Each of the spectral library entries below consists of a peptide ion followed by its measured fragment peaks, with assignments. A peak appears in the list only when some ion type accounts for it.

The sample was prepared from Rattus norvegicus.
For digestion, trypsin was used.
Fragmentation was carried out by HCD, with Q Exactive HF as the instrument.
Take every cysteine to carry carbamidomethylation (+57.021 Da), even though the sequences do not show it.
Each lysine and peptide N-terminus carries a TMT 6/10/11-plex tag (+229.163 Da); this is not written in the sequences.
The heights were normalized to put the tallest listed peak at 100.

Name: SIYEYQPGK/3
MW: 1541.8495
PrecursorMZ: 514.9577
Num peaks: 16
101.072 20 imm. Q
102.056 11 imm. E
136.076 100 imm. Y
230.171 45 whole tag
265.679 23 y3^2+
292.129 7 int(YQ)
317.203 5 b1
376.276 56 y1
430.288 18 b2
433.298 30 y2
530.351 78 y3
593.354 17 b3
641.390 8 y4-17
694.401 11 a4
722.395 63 b4
885.457 12 b5
Estimated probability: 99%